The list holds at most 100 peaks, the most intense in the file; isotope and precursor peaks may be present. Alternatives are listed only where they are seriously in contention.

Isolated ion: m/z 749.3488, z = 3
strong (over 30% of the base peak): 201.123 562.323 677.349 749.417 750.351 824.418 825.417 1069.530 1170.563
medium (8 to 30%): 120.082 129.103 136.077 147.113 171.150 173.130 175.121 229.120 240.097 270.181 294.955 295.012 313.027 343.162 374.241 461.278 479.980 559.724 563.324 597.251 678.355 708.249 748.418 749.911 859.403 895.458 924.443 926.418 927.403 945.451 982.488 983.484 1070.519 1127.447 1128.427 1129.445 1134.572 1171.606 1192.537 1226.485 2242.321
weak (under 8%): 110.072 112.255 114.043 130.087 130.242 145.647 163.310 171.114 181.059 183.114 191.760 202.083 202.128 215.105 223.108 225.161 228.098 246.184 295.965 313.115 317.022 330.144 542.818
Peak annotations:
y1+	147.113
y2+	246.184
y3+	374.241
y4+	461.278
y5+	562.323
y6+	677.349
y7+	824.418
y8+	895.458
y9+	982.488
y10+	1069.530
y11+	1170.563
b2+	229.120
b3+	343.162
y1-H2O+	129.103
y1-NH3+	130.087
b9-H2O+	926.418
b9-NH3+	927.403
a2+	201.123
internal NS	202.083
internal NSQ	330.144
Imm-F	120.082
a2+ 13C	202.128
y5+ 13C	563.324
y6+ 13C	678.355
y7+ 13C	825.417
y9+ 13C	983.484
Interpretation: DLNSQADSLMTSSAFDTSQVK picked at isotope +1
Assignment confidence: 80%
Runners-up: DLNSQ[+0.9840]ADSLMTSSAFDTSQVK (5%)
Deamidation and a 13C precursor both add about 1 Da.
From protein: Spectrin alpha chain, non-erythrocytic 1 (SPTAN1, Q13813)
Position in protein: 1716-1736
Precursor neutral mass: 2245.025 Da (M+1 peak)

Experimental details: The sample originates from Homo sapiens. The enzyme used for digestion was trypsin. Peptide fragmentation: HCD.